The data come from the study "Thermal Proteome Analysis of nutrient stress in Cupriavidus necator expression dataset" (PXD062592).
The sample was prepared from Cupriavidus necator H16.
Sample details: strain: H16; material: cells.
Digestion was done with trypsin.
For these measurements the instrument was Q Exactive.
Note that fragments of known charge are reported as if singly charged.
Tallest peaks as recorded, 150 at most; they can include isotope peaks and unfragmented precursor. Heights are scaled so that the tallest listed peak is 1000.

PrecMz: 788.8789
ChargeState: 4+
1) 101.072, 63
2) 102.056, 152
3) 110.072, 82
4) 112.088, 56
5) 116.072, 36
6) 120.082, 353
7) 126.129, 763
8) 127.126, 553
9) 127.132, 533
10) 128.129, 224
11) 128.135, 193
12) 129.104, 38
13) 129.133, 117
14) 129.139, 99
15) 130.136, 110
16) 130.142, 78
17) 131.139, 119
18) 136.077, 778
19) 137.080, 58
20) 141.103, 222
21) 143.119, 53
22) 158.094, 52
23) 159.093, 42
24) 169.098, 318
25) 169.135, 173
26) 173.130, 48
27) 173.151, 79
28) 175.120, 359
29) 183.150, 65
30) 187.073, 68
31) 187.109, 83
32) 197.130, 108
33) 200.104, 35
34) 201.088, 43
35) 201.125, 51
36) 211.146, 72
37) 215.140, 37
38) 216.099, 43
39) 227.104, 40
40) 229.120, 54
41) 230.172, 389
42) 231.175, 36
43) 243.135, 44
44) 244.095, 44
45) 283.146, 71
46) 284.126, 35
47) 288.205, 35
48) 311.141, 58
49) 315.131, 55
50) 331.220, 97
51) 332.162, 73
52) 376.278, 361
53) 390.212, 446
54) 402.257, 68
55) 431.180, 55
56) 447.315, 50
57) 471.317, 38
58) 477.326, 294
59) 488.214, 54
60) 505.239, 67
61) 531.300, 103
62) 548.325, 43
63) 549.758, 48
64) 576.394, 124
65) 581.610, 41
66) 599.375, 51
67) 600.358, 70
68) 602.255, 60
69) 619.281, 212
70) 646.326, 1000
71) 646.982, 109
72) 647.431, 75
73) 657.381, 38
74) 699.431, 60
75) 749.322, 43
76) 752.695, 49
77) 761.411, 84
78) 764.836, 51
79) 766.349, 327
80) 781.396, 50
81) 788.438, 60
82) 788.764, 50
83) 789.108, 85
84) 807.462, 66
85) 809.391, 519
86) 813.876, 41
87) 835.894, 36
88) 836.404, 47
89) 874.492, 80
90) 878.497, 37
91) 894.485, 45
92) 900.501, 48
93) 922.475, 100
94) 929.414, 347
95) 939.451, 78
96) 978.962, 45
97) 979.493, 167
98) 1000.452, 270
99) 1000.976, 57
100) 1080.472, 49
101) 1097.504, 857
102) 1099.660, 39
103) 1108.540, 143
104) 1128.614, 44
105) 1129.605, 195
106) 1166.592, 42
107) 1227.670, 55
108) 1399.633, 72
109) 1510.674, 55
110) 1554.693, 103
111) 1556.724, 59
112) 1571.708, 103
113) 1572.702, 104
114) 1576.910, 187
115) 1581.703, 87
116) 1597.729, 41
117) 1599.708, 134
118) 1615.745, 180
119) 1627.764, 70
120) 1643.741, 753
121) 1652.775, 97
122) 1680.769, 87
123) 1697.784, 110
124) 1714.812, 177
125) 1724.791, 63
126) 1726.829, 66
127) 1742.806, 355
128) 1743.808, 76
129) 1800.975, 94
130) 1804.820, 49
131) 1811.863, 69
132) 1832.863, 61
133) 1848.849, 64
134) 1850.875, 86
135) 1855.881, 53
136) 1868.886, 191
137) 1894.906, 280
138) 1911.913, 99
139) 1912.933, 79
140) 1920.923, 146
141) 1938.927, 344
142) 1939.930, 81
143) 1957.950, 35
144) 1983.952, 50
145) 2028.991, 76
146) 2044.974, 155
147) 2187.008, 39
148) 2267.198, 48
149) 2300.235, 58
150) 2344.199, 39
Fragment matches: 175.12 y1 | 390.21 y3 | 505.24 y4 | 619.28 y5 | 766.35 y6 | 929.41 y7 | 1000.45 y8 | 1097.50 y9 | 1848.85 y16 | 2044.97 y18 | 331.22 b1 | 402.26 b2 | 531.30 b3 | 646.33 b4 | 809.39 b5 | 922.48 b6 | 979.49 b7 | 1108.54 b8 | 1643.74 b13 | 1742.81 b14 | 1855.88 b15 | 158.09 y1-NH3 | 488.21 y4-NH3 | 602.26 y5-NH3 | 749.32 y6-NH3 | 1080.47 y9-NH3 | 1554.69 b12-H2O | 1724.79 b14-H2O | 1938.93 b16-H2O | 781.40 a5 | 894.49 a6 | 1615.75 a13 | 1714.81 a14 | 141.10 internal-PA-CO | 169.10 internal-PA | 169.14 internal-PV-CO | 173.13 internal-VT-CO | 187.07 internal-GE | 197.13 internal-PV | 201.09 internal-AE | 201.13 internal-VT | 215.14 internal-IT | 216.10 internal-SQ | 227.10 internal-EP | 283.15 internal-YF-CO | 284.13 internal-GEP | 311.14 internal-YF | 332.16 internal-PAY | 101.07 immonium Q | 102.06 immonium E | 112.09 immonium R-NH3 | 120.08 immonium F | 136.08 immonium Y | 230.17 whole tag | 126.13 reporter | 127.13 reporter | 127.13 reporter | 128.13 reporter | 128.14 reporter | 129.13 reporter | 129.14 reporter | 130.14 reporter | 130.14 reporter | 131.14 reporter | 137.08 immonium Y 13C | 231.18 whole tag 13C | 1743.81 b14 13C | 1939.93 b16-H2O 13C
Rank 1: [+229.1629]-TAEDYLGEPVTEAVITVPAYFNDSQR plus a calcium ion in place of two protons (+37.947 Da), site not determined
Reliability: 90%
From protein: Chaperone protein DnaK (dnaK, Q0K757); Position in protein: 126-151; Taxon: Cupriavidus necator; Precursor neutral mass: 3151.486 Da